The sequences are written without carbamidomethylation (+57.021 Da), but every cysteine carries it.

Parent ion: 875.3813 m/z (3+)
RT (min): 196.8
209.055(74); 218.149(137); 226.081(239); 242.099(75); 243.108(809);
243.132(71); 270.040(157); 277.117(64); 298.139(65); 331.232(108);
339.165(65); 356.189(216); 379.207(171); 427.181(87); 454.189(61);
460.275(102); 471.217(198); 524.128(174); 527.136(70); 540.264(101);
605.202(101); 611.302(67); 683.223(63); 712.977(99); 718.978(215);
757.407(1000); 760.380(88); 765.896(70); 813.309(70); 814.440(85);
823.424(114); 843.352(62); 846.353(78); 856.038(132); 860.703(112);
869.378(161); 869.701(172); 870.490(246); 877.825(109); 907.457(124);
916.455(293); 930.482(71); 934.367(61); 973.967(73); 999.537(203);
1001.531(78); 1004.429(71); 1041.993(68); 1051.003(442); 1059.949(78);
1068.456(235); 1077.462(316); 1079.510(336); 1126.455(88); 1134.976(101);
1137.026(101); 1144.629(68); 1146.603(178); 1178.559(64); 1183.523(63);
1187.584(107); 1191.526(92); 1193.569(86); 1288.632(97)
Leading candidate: NQIDPGDGEDRDLFELPAEELAK with an iron(III) ion in place of three protons (+52.911 Da) (unlocalised)
Match confidence: 90%
Runners-up: none close
Observed mass: 2623.122 Da
Ion assignments:
209.055(74) ?; 218.149(137) y2; 226.081(239) b2-17; 242.099(75) ?; 243.108(809) b2;
243.132(71) internal-EL; 270.040(157) ?; 277.117(64) internal-FE; 298.139(65) internal-PAE; 331.232(108) y3;
339.165(65) b3-17; 356.189(216) b3; 379.207(171) y7^2+; 427.181(87) internal-PAEE; 454.189(61) ?;
460.275(102) y4; 471.217(198) ?; 524.128(174) b4; 527.136(70) ?; 540.264(101) internal-PAEEL;
605.202(101) ?; 611.302(67) internal-PAEELA; 683.223(63) b12^2+; 712.977(99) ?; 718.978(215) ?;
757.407(1000) y7; 760.380(88) ?; 765.896(70) ?; 813.309(70) b14^2+; 814.440(85) ?;
823.424(114) y14^2+; 843.352(62) ?; 846.353(78) ?; 856.038(132) ?; 860.703(112) ?;
869.378(161) p-18^3+; 869.701(172) p-17^3+; 870.490(246) y8; 877.825(109) b15^2+; 907.457(124) y16-18^2+;
916.455(293) y16^2+; 930.482(71) ?; 934.367(61) b16^2+; 973.967(73) y17^2+; 999.537(203) y9;
1001.531(78) ?; 1004.429(71) ?; 1041.993(68) y19-18^2+; 1051.003(442) y19^2+; 1059.949(78) ?;
1068.456(235) ?; 1077.462(316) ?; 1079.510(336) ?; 1126.455(88) y20-17^2+; 1134.976(101) y20^2+;
1137.026(101) ?; 1144.629(68) ?; 1146.603(178) y10; 1178.559(64) ?; 1183.523(63) ?;
1187.584(107) ?; 1191.526(92) ?; 1193.569(86) ?; 1288.632(97) ?

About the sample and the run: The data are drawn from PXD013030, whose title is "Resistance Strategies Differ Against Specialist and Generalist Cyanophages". Recorded for this sample: organism: Synechococcus; treatment: cyanophage infection. Digested with trypsin. Fragmentation by HCD; spectra measured on Q Exactive.